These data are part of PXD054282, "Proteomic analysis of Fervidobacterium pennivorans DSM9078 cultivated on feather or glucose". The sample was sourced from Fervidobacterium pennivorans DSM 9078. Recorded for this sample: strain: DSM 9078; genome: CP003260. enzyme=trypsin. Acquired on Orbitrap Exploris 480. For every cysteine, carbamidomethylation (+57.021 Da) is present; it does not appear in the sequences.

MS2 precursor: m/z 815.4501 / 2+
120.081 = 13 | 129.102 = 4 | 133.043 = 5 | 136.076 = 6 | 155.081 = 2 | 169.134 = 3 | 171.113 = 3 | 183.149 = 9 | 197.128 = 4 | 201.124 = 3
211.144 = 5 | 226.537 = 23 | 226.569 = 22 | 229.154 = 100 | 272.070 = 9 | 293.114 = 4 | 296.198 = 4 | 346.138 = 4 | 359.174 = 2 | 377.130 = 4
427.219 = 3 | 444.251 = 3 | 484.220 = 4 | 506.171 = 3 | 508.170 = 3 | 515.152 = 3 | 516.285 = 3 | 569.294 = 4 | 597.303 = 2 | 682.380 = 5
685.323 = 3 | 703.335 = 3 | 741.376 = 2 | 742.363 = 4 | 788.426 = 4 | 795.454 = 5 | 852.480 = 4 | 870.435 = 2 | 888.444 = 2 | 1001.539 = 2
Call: YGVPVVGSEIIGMVPL
Match confidence: high, 85%
Elemental formula: C76H124N16O21S
Mass error: +0.5 ppm
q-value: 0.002
Protein match: glutamate formimidoyltransferase (Ferpe_1011, H9UC77)
Protein positions: 254-269
Peptide ends: one end was not made by the enzyme
Fragment ions:
136.08 imm Y
211.14 y2-H2O+
229.15 y2+
296.20 internal-VPV
516.29 b5+
569.29 internal-PVVGSE
870.44 b9-H2O+
888.44 b9+
1001.54 b10+